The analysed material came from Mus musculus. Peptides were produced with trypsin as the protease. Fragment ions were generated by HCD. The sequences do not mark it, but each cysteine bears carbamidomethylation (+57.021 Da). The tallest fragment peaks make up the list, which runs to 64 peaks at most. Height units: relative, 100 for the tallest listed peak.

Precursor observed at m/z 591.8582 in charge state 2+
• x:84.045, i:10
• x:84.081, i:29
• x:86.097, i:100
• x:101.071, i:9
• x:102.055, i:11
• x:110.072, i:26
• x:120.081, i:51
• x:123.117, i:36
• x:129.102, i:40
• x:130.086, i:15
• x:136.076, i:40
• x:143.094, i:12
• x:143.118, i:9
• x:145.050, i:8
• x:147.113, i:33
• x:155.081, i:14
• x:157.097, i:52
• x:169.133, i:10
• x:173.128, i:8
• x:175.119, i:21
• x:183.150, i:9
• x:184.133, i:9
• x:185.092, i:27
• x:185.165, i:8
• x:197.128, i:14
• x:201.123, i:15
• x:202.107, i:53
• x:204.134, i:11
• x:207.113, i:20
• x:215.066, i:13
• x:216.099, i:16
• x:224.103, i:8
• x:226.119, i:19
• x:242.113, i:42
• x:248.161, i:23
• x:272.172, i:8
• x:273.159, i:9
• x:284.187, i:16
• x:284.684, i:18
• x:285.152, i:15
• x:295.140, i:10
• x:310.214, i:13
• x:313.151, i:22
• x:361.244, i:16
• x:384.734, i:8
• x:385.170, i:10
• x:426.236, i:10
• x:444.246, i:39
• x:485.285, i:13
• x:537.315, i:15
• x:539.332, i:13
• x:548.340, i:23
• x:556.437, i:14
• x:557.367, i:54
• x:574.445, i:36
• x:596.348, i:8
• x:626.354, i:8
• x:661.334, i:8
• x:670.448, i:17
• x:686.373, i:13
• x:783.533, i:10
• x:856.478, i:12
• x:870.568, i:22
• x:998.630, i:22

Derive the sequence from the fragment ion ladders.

The 2+ precursor at m/z 591.8582 corresponds to a neutral mass of 1181.702 Da.

y series from the C-terminal end, starting value H2O + H+ (19.018):
y1 147.113: +128.095 = K
y2 248.161: +101.048 = T
y3 361.244: +113.083 = L/I
y5 557.367: +196.123 = a gap that may be P + V (this step gives no order)
y6 670.448: +113.081 = L/I
y7 783.533: +113.085 = L/I
y8 870.568: +87.035 = S
y? 998.630: +128.062 = a gap that may be Q, or A + G (this step gives no order)
End of the y ladder to MH+: 184.08 = a gap that may be P + S (this step gives no order)

b series, N-terminal end first, starting from the mass of a proton (1.007):
b2 185.092: +184.085 = a gap that may be P + S (this step gives no order)
b3 242.113: +57.021 = G
b4 313.151: +71.038 = A
b? 626.354: +313.203 = a gap of unknown composition

Putting the steps together: {184.085}GASLL{196.123}LTK. This is not a full sequence. Leu and Ile weigh the same, so both are written L.

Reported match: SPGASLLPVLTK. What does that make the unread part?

The gap of 184.085 is SP, calculated 184.085.
The gap of 196.123 is PV, calculated 196.121.
Total: 1181.702 Da calculated, 1181.702 Da from the precursor.

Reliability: 0.99
Fragment matches:
| m/z | ion |
|---|---|
| 84.08 | imm K-NH3 |
| 86.10 | imm L/I |
| 129.10 | y1-H2O+ |
| 130.09 | y1-NH3+ |
| 147.11 | y1+ |
| 157.10 | a2+ |
| 185.09 | b2+ |
| 216.10 | internal GAS |
| 224.10 | b3-H2O+ |
| 226.12 | internal PGA |
| 242.11 | b3+ |
| 248.16 | y2+ |
| 295.14 | b4-H2O+ |
| 310.21 | internal LPV |
| 313.15 | b4+ |
| 361.24 | y3+ |
| 426.24 | internal PGASL |
| 539.33 | y11-H2O++ |
| 548.34 | y11++ |
| 557.37 | y5+ |
| 626.35 | b7+ |
| 670.45 | y6+ |
| 783.53 | y7+ |
| 870.57 | y8+ |
| 998.63 | y10+ |